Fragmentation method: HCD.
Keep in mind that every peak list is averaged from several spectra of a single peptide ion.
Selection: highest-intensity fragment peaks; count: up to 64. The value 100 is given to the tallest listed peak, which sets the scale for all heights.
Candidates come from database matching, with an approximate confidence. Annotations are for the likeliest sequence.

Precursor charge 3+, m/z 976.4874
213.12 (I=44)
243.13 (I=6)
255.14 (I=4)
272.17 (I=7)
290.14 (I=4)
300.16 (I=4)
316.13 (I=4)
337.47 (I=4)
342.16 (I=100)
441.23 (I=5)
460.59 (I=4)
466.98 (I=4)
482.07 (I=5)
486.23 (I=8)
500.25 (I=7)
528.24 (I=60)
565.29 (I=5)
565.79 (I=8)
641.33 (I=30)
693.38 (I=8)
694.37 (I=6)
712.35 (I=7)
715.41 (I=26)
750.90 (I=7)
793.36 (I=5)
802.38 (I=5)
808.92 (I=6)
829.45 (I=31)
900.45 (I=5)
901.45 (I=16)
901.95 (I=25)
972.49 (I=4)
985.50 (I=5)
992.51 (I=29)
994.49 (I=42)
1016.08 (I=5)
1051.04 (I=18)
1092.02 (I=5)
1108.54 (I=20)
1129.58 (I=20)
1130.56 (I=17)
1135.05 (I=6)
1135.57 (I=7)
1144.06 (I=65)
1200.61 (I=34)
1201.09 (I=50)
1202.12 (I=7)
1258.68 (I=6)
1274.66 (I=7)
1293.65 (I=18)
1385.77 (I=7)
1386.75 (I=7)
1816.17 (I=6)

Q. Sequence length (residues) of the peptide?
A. 23 amino acid residues.

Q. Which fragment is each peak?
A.
  290.14 y2
  715.41 y6
  829.45 y7
  992.51 y8
  1129.58 y9
  565.29 y9²⁺
  1385.77 y11
  693.38 y11²⁺
  750.90 y12²⁺
  901.45 y14²⁺
  994.49 y15²⁺
  1051.04 y16²⁺
  1108.54 y17²⁺
  1144.06 y18²⁺
  1200.61 y19²⁺
  1293.65 y20²⁺
  213.12 b2
  342.16 b3
  528.24 b4
  641.33 b5
  712.35 b6
  985.50 y15-H2O²⁺
  1135.05 y18-H2O²⁺
  1135.57 y18-NH3²⁺
  694.37 b6-H2O
  500.25 a4
  243.13 internal LE
  300.16 internal LAD
  316.13 internal EW
  486.23 internal WLAD
  901.95 y14²⁺ 13C
  1130.56 y9 13C
  1201.09 y19²⁺ 13C

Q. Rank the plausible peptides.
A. A(fo)LEWLADIWWDDKKHYNPSLKDR, near certain